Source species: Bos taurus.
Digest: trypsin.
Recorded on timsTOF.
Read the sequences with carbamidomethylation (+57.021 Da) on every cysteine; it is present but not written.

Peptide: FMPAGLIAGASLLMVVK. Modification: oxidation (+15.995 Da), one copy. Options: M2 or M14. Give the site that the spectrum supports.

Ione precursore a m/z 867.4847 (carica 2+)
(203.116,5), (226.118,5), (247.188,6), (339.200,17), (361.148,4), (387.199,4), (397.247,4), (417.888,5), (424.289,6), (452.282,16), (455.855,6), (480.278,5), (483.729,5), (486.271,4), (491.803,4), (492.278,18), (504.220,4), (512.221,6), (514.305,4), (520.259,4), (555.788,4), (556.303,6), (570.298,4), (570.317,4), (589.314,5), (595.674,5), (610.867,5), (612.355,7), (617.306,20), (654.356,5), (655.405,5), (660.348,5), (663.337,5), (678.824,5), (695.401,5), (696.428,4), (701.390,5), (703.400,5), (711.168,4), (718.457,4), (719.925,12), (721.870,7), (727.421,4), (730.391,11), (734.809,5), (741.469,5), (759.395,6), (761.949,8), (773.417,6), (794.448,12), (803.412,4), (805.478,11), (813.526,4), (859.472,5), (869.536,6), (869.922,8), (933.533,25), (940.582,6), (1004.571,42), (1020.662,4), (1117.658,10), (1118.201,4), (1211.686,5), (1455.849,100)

The site that agrees with y9 at 933.533, y10 at 1004.571 and y15 at 1455.849 is M14 and not M2. The site is M14, and the peptide is written FMPAGLIAGASLLM(ox)VVK.

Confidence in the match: very strong, 99%
Fragment matches: 226.118 -> internal-PAG | 339.200 -> internal-PAGL | 452.282 -> internal-PAGLI | 492.278 -> y4 | 504.220 -> b5 | 589.314 -> a6 | 617.306 -> b6 | 718.457 -> y6 | 719.925 -> y15-NH3^2+ | 730.391 -> b7 | 805.478 -> y7 | 869.536 -> y9-CH4SO | 933.533 -> y9 | 1004.571 -> y10 | 1117.658 -> y11 | 1455.849 -> y15